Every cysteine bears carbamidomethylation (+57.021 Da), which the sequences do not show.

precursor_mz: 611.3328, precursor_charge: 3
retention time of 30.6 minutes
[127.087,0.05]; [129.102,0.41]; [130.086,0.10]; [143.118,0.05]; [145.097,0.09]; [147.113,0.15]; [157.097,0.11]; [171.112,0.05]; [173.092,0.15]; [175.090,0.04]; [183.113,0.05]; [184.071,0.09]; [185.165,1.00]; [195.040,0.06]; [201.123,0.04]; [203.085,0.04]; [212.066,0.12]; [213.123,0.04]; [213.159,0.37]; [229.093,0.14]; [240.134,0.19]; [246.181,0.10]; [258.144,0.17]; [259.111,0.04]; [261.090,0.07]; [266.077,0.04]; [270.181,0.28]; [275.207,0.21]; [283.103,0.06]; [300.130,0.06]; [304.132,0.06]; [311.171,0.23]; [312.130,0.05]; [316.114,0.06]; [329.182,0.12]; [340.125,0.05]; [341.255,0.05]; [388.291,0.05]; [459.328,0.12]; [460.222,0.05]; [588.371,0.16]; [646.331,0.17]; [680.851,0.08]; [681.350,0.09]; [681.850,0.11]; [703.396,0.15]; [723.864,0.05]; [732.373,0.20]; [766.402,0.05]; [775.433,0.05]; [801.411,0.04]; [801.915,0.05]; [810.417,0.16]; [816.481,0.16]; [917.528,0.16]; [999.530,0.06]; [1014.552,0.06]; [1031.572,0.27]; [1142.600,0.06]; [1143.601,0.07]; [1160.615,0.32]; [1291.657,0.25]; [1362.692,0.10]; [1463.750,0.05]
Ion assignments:
147.113 y1
275.207 y2
388.291 y3
459.328 y4
588.371 y5
703.396 y6
816.481 y7
917.528 y8
1031.572 y9
1160.615 y10
1291.657 y11
646.331 y11^2+
1362.692 y12
681.850 y12^2+
1463.750 y13
732.373 y13^2+
810.417 y15^2+
213.159 b2
270.181 b3
801.411 b8
129.102 y1-H2O
130.086 y1-NH3
1014.552 y9-NH3
1142.600 y10-H2O
723.864 y13-NH3^2+
185.165 a2
143.118 int. LG-CO
145.097 int. TA-CO
157.097 int. GV
171.112 int. LG
173.092 int. TA
175.090 int. AM-CO
183.113 int. VT-H2O
201.123 int. VT
203.085 int. AM
240.134 int. GVT-H2O
258.144 int. GVT
261.090 int. ME
304.132 int. TAM
311.171 int. NTL-H2O
316.114 int. DEA
329.182 int. NTL
1143.601 y10-H2O isotope
What it could be:
- VLGVTAMENTLDEAIKK 99%
Modified residues: none; Molecular formula: C79H138N20O27S; Precursor mass error: +0.3 ppm; Backbone bonds with an ion: 15 of 16; Protein match: Phosphoribosylamine--glycine ligase (purD, A3DEU8); Location: 381-397; Precursor neutral mass: 1830.977 Da; Order not fixed by the main ion series: V1-L2

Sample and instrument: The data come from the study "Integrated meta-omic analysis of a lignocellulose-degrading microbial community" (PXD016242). Sample details: organism: SEM1b microbial consortium (Ruminiclostridium thermocellum, Coprothermobacter proteolyticus, Methanothermobacter thermautotrophicus and others); material: cells from culture; medium: spruce cellulose medium; time: 18 h. The enzyme used for digestion was trypsin. The mass spectrometer used was Q Exactive, with HCD as the fragmentation method.